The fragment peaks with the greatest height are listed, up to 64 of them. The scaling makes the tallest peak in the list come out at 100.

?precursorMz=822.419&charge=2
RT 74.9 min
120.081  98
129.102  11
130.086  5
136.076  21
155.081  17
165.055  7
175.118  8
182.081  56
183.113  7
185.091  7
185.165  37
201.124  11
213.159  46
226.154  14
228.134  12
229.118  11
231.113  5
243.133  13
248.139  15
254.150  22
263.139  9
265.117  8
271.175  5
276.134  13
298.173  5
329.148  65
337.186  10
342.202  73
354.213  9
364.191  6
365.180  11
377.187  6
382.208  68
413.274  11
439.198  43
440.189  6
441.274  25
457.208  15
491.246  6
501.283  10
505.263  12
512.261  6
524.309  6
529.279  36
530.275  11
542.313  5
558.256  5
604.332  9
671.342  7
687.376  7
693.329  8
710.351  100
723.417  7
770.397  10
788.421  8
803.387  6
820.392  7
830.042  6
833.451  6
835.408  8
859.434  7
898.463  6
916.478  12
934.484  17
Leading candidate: VLEVYTTQPGVQFY
Estimated confidence: 99%
Runners-up: none found
Modifications: none; Chemical formula: C78H114N16O23; Calculated monoisotopic mass: 1642.8243 Da; Explained intensity: 79%; Bonds covered: 8 of 13; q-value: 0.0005; Neutral mass: 1642.823 Da; Residues whose order the peaks leave open: V1-L2, T6-Q8, P9-V11
Peaks accounted for:
- y1, 182.08
- y2, 329.15
- y3, 457.21
- y6, 710.35
- b2, 213.16
- b3, 342.20
- b4, 441.27
- b5, 604.33
- b8, 934.48
- y3-H2O, 439.20
- y6-NH3, 693.33
- b6-H2O, 687.38
- b7-H2O, 788.42
- b8-H2O, 916.48
- a2, 185.17
- a4, 413.27
- int(PG), 155.08
- int(EV-CO), 201.12
- int(VQ), 228.13
- int(EV), 229.12
- int(LE), 243.13
- int(QF-CO), 248.14
- int(PGV), 254.15
- int(VY), 263.14
- int(YT), 265.12
- int(QF), 276.13
- int(QPGV), 382.21
- int(LEVY), 505.26
- int(PGVQF), 529.28
- imm(F), 120.08
- imm(Y), 136.08

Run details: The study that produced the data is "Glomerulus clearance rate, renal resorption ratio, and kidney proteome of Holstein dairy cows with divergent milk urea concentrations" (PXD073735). The sample derives from Bos taurus. Recorded for this sample: strain: German Holstein; material: kidney cortex and medulla; medium: total mixed ration, 15% crude protein. Protease used: trypsin. The data come from Q Exactive HF.